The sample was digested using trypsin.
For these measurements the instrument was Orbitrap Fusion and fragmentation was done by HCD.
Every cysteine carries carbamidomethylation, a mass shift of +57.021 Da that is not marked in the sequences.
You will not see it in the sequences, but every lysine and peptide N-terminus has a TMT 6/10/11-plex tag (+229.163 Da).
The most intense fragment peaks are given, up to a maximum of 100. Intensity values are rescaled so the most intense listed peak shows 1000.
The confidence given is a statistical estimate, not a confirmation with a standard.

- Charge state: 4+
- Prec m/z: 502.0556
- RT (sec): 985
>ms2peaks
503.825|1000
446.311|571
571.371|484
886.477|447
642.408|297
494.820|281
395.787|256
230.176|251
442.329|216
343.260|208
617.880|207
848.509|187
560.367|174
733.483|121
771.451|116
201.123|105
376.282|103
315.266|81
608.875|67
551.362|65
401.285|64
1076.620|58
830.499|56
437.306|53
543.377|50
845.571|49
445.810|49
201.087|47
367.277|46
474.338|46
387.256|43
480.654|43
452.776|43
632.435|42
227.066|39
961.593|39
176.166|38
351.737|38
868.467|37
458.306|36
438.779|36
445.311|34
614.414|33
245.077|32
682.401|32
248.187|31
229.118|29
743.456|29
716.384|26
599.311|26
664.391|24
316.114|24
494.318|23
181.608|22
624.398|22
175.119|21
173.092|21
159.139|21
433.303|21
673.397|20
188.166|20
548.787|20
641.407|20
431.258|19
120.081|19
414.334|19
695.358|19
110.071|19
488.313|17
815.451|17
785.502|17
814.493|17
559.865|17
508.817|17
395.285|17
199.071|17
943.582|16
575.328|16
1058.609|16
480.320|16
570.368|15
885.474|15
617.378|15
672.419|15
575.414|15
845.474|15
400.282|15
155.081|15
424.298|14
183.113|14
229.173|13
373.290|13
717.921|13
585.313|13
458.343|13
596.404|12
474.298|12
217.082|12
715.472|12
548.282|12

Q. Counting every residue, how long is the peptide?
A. Residue count: 12.

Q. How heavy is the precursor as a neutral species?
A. With 1.00728 as the proton mass, (m/z − 1.00728) × 4 = 2004.193 Da.

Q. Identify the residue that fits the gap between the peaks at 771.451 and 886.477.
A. It works out to 115.026, which fits aspartate (D) (residue mass 115.027).

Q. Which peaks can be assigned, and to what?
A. 376.282 y1, 367.277 y2 2+, 395.787 y3 2+, 446.311 y4 2+, 503.825 y5 2+, 560.367 y6 2+, 617.880 y7 2+, 682.401 y8 2+, 717.921 y9 2+, 343.260 b1, 442.329 b2, 571.371 b3, 642.408 b4, 771.451 b5, 886.477 b6, 437.306 y4-H2O 2+, 494.820 y5-H2O 2+, 551.362 y6-H2O 2+, 608.875 y7-H2O 2+, 673.397 y8-H2O 2+, 624.398 b4-H2O, 868.467 b6-H2O, 315.266 a1, 414.334 a2, 543.377 a3, 614.414 a4, 743.456 a5

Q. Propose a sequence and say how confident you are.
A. IVEAEDIDTGKK
ID confidence: very high

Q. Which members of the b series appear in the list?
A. b1, b2, b3, b4, b5 and b6.

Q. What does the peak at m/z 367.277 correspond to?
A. The ion at m/z 367.277 is y2 2+, corresponding to the last 2 residues (KK), charge 2+.

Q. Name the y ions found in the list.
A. y1, y2, y3, y4, y5, y6, y7, y8 and y9.